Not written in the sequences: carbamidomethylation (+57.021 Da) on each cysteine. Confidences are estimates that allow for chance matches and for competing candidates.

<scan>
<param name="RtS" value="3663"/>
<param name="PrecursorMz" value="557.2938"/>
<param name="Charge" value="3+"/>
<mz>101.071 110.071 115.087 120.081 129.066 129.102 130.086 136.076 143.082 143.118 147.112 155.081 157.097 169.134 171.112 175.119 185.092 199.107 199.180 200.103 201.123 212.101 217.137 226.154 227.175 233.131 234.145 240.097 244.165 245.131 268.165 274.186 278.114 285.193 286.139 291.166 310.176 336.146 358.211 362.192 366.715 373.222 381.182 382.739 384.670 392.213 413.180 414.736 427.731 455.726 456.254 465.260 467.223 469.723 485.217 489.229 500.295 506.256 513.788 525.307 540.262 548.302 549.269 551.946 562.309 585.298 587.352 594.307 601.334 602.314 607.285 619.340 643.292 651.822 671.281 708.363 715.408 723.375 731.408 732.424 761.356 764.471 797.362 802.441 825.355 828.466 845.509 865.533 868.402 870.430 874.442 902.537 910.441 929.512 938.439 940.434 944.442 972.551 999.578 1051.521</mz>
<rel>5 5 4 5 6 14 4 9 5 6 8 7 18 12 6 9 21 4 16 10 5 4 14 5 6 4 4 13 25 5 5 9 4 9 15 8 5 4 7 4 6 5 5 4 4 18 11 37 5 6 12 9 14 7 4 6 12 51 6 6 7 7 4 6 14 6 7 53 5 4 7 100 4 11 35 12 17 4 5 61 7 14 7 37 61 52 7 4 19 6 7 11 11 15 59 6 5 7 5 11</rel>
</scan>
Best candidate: M[+15.9949]LSHGEPGLIINTGSK
Estimated confidence: confident, 98%
Not ruled out: none found
PTMs: oxidation on M1 | Mass error: +5.4 ppm | Matched intensity: 49% | Precursor neutral mass: 1668.860 Da | Order not shown by the fragments: M1-H4, G5-E6
Fragment ions:
147.112	y1
234.145	y2
291.166	y3
392.213	y4
506.256	y5
619.340	y6
310.176	y6 2+
732.424	y7
366.715	y7 2+
845.509	y8
902.537	y9
999.578	y10
500.295	y10 2+
485.217	b4
671.281	b6
336.146	b6 2+
384.670	b7 2+
825.355	b8
413.180	b8 2+
938.439	b9
469.723	b9 2+
1051.521	b10
129.102	y1-H2O
130.086	y1-NH3
489.229	y5-NH3
601.334	y6-H2O
602.314	y6-NH3
607.285	b6-CH4SO
761.356	b8-CH4SO
874.442	b9-CH4SO
233.131	a2
797.362	a8
910.441	a9
143.118	int. GL-CO
155.081	int. PG
171.112	int. GL
199.180	int. LI-CO
201.123	int. LS
227.175	int. LI
268.165	int. PGL
110.071	immonium H
Another precursor seems to contribute: SPTPM[+15.9949]LINPK [z=2] - b2 185.092, y2 244.165, b3 286.139, y6 731.408, y7 828.466, y8 929.512

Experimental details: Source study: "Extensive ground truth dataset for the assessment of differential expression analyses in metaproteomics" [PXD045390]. Protease used: trypsin. Tandem mass spectra were obtained on Orbitrap Exploris 480 by means of HCD fragmentation.